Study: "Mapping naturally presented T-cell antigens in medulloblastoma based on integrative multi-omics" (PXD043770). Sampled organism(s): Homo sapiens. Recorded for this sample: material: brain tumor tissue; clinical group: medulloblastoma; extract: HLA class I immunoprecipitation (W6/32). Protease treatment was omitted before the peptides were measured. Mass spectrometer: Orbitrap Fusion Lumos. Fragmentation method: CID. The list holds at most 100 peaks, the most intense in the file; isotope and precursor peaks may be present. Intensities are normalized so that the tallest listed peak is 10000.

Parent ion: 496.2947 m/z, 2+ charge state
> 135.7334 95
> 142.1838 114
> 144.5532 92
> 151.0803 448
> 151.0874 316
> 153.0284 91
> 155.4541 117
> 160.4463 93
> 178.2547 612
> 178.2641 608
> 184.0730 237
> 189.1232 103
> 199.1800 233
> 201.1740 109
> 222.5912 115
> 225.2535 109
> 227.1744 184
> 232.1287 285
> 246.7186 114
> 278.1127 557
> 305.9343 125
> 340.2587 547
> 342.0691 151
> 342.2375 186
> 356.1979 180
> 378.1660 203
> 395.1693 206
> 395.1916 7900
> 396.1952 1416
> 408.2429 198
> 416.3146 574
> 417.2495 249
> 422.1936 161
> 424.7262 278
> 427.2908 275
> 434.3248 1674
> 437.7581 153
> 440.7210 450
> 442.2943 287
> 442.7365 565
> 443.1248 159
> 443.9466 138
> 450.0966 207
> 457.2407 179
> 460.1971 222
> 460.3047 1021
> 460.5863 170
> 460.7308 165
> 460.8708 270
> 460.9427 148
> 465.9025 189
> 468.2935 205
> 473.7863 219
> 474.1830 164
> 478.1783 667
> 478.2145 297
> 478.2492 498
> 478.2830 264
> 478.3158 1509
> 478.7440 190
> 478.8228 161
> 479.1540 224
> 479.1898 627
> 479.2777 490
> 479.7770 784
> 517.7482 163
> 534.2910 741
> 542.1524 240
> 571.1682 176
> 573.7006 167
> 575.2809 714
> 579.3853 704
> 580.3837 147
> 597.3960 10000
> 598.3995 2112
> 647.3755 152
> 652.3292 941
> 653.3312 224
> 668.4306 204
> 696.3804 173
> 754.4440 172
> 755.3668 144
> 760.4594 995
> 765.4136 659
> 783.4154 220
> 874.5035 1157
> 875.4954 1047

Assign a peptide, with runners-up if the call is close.
ILLSGIYNV
Chance of being right: 99%

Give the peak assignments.
- a2, 199.1800
- b2, 227.1744
- y2, 232.1287
- internal YN, 278.1127
- b3, 340.2587
- y3-17, 378.1660
- y3, 395.1916
- y3 iso1, 396.1952
- b4, 427.2908
- b6-18, 579.3853
- b6-18 iso1, 580.3837
- b6, 597.3960
- b6 iso1, 598.3995
- y6, 652.3292
- y6 iso1, 653.3312
- b7, 760.4594
- y7, 765.4136
- b8, 874.5035

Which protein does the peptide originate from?
PH domain leucine-rich repeat-containing protein phosphatase 2 (PHLPP2, Q6ZVD8), residues 151 to 159.

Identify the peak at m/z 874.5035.
Ion: b8. m/z: 874.5035. Corresponds to the first 8 residues (ILLSGIYN), charge 1+.